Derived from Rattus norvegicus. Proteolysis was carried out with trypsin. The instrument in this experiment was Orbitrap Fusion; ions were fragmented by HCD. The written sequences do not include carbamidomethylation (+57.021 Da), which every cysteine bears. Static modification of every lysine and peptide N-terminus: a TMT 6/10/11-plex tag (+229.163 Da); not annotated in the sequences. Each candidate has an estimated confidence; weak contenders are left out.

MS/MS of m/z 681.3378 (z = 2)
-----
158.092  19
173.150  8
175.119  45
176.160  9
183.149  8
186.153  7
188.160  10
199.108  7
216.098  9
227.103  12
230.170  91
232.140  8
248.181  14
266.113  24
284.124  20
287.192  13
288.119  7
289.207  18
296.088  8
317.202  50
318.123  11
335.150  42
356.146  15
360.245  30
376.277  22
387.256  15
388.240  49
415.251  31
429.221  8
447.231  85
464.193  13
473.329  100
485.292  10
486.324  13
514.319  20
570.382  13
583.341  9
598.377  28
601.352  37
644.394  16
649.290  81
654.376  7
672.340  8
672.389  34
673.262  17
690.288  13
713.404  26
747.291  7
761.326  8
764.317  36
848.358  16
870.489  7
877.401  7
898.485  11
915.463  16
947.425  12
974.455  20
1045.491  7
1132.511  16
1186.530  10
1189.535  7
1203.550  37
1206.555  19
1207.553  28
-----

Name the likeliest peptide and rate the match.
GQVSAPEECR
P(correct): 99%
Not ruled out: none

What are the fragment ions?
175.119 y1 +R | 335.150 y2 +C | 464.193 y3 +E | 690.288 y5 +PE | 761.326 y6 +A | 848.358 y7 +S | 947.425 y8 +V | 287.192 b1 +G | 415.251 b2 +Q | 514.319 b3 +V | 601.352 b4 +S | 672.389 b5 +A | 898.485 b7 +PE | 158.092 y1-NH3 | 318.123 y2-NH3 | 673.262 y5-NH3 | 583.341 b4-H2O | 654.376 b5-H2O | 387.256 a2 | 486.324 a3 | 644.394 a5 | 870.489 a7 | 672.340 precursor-H2O(2+) | 356.146 int PEE | 230.170 intact tag